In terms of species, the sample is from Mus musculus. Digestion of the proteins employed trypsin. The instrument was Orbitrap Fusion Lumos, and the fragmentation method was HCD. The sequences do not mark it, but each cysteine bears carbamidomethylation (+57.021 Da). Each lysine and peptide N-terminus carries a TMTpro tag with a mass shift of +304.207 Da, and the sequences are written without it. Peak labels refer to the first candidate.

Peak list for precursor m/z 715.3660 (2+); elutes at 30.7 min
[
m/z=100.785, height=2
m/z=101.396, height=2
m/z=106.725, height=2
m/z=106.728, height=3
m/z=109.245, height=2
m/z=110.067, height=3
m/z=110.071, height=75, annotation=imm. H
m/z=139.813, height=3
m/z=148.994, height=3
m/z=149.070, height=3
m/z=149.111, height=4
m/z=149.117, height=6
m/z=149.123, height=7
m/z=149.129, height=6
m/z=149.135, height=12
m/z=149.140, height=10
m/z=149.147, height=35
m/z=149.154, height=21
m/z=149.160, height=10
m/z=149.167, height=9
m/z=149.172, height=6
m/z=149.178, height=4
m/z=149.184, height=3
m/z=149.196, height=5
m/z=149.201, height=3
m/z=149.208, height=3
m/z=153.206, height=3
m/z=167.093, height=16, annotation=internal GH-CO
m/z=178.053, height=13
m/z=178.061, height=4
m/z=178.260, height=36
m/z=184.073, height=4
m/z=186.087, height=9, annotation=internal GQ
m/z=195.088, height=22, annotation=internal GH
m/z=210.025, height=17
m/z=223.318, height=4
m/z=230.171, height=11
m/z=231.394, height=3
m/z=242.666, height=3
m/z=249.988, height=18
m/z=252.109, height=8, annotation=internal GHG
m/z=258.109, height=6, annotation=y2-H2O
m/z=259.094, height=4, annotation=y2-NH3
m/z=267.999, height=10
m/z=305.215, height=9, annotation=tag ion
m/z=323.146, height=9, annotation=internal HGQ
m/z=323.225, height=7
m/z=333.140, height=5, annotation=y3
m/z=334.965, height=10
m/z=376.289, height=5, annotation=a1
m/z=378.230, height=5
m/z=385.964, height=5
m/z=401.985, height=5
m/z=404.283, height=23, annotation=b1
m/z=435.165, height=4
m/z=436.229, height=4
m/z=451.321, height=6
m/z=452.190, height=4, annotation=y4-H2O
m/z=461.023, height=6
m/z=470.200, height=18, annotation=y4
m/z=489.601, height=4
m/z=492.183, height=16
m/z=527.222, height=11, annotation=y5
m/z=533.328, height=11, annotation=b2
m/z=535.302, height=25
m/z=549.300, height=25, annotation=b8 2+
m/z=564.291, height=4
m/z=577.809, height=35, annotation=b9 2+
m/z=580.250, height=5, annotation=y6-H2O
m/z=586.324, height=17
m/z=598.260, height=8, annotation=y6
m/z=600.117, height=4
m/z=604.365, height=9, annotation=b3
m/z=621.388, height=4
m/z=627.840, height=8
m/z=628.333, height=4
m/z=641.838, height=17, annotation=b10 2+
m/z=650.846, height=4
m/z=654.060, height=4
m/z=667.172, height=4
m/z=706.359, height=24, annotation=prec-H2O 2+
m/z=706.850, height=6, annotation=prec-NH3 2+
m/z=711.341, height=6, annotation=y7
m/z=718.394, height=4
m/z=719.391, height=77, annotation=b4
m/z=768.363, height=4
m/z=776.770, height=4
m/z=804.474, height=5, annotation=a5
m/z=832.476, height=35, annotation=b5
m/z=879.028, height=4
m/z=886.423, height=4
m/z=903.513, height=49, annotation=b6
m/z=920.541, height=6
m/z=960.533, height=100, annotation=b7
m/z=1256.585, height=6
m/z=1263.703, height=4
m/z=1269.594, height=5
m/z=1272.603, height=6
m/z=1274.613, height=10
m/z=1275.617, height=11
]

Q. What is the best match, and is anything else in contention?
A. VEADLAGHGQE [probable, 90%] or VEADIAGHGQE [unlikely, 5%]

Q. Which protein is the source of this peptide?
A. Myoglobin (Mb, P04247), residues 18 to 28 (other genes whose proteins hold it: 1).

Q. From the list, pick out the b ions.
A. b1, b2, b3, b4, b5, b6, b7, b8, b9 and b10.

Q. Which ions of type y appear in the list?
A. y3, y4, y5, y6 and y7.